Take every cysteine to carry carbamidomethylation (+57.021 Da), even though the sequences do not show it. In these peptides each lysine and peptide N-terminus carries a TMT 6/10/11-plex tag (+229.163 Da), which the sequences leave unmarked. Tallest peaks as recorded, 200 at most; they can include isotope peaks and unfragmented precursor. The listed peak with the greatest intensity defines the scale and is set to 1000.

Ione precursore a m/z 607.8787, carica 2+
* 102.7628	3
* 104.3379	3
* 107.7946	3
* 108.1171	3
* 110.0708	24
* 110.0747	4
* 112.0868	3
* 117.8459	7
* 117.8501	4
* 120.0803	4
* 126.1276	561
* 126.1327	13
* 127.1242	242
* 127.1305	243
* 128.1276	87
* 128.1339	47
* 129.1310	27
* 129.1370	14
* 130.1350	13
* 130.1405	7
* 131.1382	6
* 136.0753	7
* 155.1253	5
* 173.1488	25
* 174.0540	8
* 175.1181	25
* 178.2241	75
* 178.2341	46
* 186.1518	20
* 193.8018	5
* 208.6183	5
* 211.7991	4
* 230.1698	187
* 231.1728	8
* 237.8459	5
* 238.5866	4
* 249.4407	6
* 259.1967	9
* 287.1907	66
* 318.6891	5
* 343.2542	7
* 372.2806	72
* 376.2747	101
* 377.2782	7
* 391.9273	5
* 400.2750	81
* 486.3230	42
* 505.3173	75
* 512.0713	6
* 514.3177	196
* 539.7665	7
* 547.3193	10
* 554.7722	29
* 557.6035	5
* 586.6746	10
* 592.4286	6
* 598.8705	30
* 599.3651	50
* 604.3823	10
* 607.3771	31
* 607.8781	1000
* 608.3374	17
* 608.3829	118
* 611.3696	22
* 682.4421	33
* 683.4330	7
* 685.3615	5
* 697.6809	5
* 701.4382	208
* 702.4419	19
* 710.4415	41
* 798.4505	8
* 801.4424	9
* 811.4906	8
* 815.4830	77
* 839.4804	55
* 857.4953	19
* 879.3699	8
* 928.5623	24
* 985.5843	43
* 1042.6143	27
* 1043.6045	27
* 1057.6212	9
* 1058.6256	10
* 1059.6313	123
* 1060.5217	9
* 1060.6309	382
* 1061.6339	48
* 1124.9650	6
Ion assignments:
607.8781: precursor++
126.1276: tag reporter
127.1305: tag reporter
127.1242: tag reporter
701.4382: y4
514.3177: b3
230.1698: intact tag
608.3829: precursor++ M+1
376.2747: y1
128.1276: tag reporter
400.2750: b2
815.4830: y5
505.3173: y2
372.2806: a2
287.1907: b1
839.4804: b6
599.3651: precursor-NH3++
128.1339: tag reporter
486.3230: a3
710.4415: b5
682.4421: a5
598.8705: precursor-H2O++
129.1310: tag reporter
928.5623: y6
611.3696: b4
702.4419: y4 M+1
129.1370: tag reporter
130.1350: tag reporter
126.1327: tag reporter
604.3823: y3
259.1967: a1
811.4906: a6
231.1728: intact tag M+1
798.4505: y5-NH3
130.1405: tag reporter
377.2782: y1 M+1
683.4330: y4-H2O
131.1382: tag reporter
Assignment: GLNPVEK (confidence 0.99)
Mods: only the fixed ones
Molecular formula: C49[13C]8H97N11[15N]2O15
Mass error: -0.6 ppm
Intensity explained: 77%
Bonds covered: 6 of 6
Residues the ladder does not order: none

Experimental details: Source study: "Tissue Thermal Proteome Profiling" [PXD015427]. Biological source: Rattus norvegicus. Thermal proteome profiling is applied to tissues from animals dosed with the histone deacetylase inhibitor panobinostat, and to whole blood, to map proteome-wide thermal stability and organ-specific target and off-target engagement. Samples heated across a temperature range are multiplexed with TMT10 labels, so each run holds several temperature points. Proteins were subjected to digestion with trypsin. Mass spectrometer: Q Exactive. Fragmentation method: HCD.